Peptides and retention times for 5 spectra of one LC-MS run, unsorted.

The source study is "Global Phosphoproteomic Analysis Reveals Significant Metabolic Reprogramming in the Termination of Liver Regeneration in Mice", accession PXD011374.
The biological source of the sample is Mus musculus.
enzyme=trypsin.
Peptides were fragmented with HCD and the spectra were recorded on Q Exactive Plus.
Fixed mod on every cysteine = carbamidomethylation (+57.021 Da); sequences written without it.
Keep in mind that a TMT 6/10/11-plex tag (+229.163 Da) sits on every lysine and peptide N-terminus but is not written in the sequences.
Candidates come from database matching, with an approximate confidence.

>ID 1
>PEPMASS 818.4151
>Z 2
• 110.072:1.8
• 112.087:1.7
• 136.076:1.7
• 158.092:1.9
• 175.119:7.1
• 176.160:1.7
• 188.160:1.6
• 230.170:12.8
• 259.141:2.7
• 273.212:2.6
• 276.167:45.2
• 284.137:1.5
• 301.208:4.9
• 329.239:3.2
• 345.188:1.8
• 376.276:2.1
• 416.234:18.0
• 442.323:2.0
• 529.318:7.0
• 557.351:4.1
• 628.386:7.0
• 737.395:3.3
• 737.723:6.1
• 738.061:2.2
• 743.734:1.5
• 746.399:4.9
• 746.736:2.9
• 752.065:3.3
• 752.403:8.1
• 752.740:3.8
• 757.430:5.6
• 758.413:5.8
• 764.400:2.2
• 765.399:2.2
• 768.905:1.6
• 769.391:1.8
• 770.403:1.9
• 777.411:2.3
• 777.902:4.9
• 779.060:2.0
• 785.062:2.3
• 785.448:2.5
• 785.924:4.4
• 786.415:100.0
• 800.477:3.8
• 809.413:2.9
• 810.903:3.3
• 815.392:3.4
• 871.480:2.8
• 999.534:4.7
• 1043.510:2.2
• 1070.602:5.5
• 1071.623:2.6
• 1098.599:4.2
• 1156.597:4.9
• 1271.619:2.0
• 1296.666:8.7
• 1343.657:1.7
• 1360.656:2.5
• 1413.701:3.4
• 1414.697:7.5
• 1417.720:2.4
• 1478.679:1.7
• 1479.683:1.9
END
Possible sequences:
1) ADIVENQVM(+15.99)DTR - very strong
Ions assigned: 786.415 p-64^2; 276.167 y2; 416.234 b2; 230.170 intact tag; 1296.666 b10-64; 175.119 y1; 529.318 b3; 628.386 b4; 757.430 b5; 1070.602 a8; 1156.597 y10-64; 301.208 b1; 999.534 b7; 1098.599 b8; 809.413 p-18^2; 871.480 b6; 259.141 y2-17; 273.212 a1; 1360.656 b10; 1043.510 y9-64; 1271.619 y11-64; 158.092 y1-17; 112.087 R-17 immonium
Recorded at 39.9 min

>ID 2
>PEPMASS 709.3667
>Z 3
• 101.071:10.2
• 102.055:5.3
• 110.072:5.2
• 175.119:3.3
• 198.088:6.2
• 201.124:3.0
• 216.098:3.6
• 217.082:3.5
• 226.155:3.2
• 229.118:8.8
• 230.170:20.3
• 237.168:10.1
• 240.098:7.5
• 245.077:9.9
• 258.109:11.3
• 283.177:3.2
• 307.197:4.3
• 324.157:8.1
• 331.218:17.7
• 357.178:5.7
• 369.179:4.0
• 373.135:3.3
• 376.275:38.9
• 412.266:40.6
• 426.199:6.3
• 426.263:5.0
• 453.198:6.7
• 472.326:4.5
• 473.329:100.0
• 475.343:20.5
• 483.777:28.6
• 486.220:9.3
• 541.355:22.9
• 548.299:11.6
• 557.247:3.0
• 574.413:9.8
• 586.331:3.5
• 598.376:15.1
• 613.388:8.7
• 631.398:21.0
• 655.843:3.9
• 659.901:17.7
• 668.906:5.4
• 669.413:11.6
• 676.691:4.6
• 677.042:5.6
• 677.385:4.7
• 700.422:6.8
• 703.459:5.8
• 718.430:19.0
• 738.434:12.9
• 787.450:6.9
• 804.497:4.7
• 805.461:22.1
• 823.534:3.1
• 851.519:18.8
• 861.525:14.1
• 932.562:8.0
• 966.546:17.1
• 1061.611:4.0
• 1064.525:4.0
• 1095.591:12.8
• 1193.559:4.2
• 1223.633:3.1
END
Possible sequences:
1) TPLGAS(+79.97)LDEQSSGTPK - very strong
Ions assigned: 473.329 y2; 376.275 y1; 541.355 b3; 805.461 y6; 631.398 y4; 230.170 intact tag; 718.430 y5; 851.519 b7-98; 331.218 b1; 966.546 b8-98; 598.376 b4; 738.434 b6-98; 1095.591 b9-98; 669.413 b5; 258.109 int. EQ; 101.071 Q immonium; 237.168 y2^2; 245.077 int. DE; 486.220 int. LDEQ; 229.118 int. LD; 613.388 y4-18; 240.098 int. EQ-18; 787.450 y6-18; 700.422 y5-18; 198.088 int. QS-18; 102.055 E immonium; 307.197 y4-18^2; 1193.559 b9; 1064.525 b8; 216.098 int. QS; 217.082 int. DE-28; 373.135 int. DEQ; 201.124 int. LD-28
Recorded at 45.2 min

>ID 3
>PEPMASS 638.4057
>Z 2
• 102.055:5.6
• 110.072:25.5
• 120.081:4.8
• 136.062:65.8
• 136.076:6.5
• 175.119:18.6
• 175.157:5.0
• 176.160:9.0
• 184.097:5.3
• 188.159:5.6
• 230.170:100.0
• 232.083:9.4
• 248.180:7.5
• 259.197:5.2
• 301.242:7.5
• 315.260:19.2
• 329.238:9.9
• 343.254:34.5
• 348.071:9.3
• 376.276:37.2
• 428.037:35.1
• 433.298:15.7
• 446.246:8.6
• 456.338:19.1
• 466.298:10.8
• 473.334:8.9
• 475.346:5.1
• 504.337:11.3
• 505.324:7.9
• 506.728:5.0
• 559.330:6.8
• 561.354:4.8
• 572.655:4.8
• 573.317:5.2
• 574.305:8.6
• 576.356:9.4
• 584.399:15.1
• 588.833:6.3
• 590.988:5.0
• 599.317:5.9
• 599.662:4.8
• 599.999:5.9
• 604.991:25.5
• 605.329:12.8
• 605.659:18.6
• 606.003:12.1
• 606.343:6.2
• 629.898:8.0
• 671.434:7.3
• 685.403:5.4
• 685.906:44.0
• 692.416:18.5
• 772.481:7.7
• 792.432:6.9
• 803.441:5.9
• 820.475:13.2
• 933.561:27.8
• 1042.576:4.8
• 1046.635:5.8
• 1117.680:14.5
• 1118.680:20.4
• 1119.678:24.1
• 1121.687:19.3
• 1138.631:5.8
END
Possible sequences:
1) ILQSTAGK - very strong
Ions assigned: 230.170 intact tag; 376.276 y1; 343.254 b1; 933.561 y7; 315.260 a1; 456.338 b2; 692.416 y5; 433.298 y2; 584.399 b3; 820.475 y6; 504.337 y3; 629.898 p-17^2; 772.481 b5; 671.434 b4; 803.441 y6-17
Recorded at 40.2 min

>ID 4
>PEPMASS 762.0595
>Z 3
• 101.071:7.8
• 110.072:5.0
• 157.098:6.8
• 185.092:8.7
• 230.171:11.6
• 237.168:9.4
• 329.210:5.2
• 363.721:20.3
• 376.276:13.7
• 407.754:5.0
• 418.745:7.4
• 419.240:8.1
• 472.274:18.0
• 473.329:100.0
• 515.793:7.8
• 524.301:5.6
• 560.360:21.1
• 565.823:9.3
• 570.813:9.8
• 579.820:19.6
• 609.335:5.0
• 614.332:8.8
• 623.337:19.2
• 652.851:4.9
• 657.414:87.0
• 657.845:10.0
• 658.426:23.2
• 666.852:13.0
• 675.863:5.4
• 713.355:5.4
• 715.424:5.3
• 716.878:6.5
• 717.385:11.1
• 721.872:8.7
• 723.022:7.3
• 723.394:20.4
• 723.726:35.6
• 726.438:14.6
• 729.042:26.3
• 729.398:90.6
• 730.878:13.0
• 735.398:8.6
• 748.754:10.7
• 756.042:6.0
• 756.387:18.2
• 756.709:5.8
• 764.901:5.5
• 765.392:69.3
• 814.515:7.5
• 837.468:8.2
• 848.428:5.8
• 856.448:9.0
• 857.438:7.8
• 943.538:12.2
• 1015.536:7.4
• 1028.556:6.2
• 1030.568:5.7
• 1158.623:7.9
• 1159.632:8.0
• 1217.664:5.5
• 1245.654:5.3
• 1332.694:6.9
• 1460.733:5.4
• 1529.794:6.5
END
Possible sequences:
1) RETVVESQSSQS(+79.97)PSPK - very strong
Ions assigned: 473.329 y2; 729.398 p-98^3; 657.414 y4; 765.392 b12-98^2; 560.360 y3; 363.721 y5-98^2; 579.820 b8^2; 623.337 b9^2; 756.387 p-17^3; 472.274 b6^2; 726.438 y5-98; 376.276 y1; 666.852 b10^2; 730.878 b11^2; 943.538 b6; 230.171 intact tag; 657.845 b10-18^2; 570.813 b8-18^2; 237.168 y2^2; 614.332 b9-18^2; 721.872 b11-18^2; 185.092 int. PS; 1159.632 b8+i; 1158.623 b8; 515.793 b7^2; 101.071 Q immonium; 857.438 b14-98^2; 1332.694 b10; 157.098 int. PS-28; 1529.794 b12-98; 1028.556 y8-98; 756.042 p-18^3; 1030.568 b7; 1217.664 a9; 1460.733 b11; 715.424 b4; 1245.654 b9; 329.210 y4^2; 407.754 b5^2
Recorded at 30.6 min

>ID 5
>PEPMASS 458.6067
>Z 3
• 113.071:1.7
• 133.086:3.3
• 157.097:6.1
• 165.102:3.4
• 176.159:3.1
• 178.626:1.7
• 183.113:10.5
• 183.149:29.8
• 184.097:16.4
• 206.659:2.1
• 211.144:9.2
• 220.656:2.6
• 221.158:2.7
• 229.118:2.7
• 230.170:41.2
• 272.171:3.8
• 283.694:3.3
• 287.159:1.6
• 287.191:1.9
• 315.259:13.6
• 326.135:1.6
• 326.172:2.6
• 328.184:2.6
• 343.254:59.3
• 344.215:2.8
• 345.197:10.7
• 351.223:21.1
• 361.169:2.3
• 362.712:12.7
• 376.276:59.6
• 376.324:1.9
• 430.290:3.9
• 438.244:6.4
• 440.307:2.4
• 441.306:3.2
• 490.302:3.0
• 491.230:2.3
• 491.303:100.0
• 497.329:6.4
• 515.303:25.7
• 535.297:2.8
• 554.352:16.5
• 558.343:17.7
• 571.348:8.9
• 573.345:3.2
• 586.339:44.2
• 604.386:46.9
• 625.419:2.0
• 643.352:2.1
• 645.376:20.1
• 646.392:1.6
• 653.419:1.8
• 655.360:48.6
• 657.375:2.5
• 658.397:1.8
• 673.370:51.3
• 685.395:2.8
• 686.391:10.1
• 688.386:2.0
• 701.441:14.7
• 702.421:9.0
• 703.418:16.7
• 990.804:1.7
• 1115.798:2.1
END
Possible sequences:
1) IDGASPLDK - very strong
Ions assigned: 491.303 y2; 376.276 y1; 343.254 b1; 673.370 b5; 655.360 b5-18; 604.386 y3; 586.339 b4; 230.170 intact tag; 183.149 int. PL-28; 515.303 b3; 351.223 y4^2; 645.376 a5; 558.343 a4; 701.441 y4; 315.259 a1; 211.144 int. PL; 430.290 a2; 229.118 int. LD; 326.172 int. PLD
Recorded at 43.6 min